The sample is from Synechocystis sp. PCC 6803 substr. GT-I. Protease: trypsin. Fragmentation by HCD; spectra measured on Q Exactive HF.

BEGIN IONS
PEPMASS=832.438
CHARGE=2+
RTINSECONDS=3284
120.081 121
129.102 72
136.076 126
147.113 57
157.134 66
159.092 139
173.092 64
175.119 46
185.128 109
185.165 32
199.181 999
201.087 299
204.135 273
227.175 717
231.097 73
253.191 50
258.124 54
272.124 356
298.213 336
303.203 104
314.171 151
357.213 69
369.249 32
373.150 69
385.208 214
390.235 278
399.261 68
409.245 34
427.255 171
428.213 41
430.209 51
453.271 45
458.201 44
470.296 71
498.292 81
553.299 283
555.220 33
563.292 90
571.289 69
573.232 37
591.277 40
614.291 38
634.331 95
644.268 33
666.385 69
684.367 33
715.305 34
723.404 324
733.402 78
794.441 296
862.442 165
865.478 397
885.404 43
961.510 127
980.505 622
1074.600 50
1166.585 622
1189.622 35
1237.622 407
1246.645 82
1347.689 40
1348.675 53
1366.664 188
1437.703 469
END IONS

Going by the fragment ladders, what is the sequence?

The precursor has m/z 832.438 and charge 2+, which gives a neutral mass of 1662.861 Da.

For the y series, read from the C-terminus and start from water plus a proton (19.018):
y1 147.113: +128.095 = K
y2 204.135: +57.022 = G
y3 303.203: +99.068 = V
y4 390.235: +87.032 = S
y5 553.299: +163.064 = Y
y6 666.385: +113.086 = L/I
y7 723.404: +57.019 = G
y8 794.441: +71.037 = A
y9 865.478: +71.037 = A
y10 980.505: +115.027 = D
y11 1166.585: +186.080 = W
y12 1237.622: +71.037 = A
y13 1366.664: +129.042 = E
y14 1437.703: +71.039 = A
End of the y ladder to MH+: 226.17 = a mass that would fit L/I + L/I

b ions, from the N-terminus, starting at a proton (1.007):
b2 227.175: +226.168 = a mass that would fit L/I + L/I
b3 298.213: +71.038 = A
b4 427.255: +129.042 = E
b5 498.292: +71.037 = A
b6 684.367: +186.075 = W

From these steps alone: <gap 226.168>AEAWDAAGLYSVGK. Read L as L or I.

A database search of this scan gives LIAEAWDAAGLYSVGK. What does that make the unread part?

The gap of 226.168 is LI, calculated 226.168.
Peptide mass: 1662.862 Da (calculated).

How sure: 0.99
Annotation: y1-H2O+ (129.102), imm. Y (136.076), y1+ (147.113), int IA-CO (157.134), imm. W (159.092), int AE-CO (173.092), int IA (185.128), a2+ (199.181), int AE (201.087), y2+ (204.135), b2+ (227.175), int AW (258.124), int AEA (272.124), b3+ (298.213), y3+ (303.203), int IAE (314.171), int AWD (373.150), int IAEA (385.208), y4+ (390.235), a4+ (399.261), b4-H2O+ (409.245), b4+ (427.255), int AEAW (458.201), a5+ (470.296), b5+ (498.292), y5+ (553.299), y6+ (666.385), b6+ (684.367), y7+ (723.404), y8+ (794.441), y9+ (865.478), y10+ (980.505), y11+ (1166.585), y12+ (1237.622), y13+ (1366.664), y14+ (1437.703)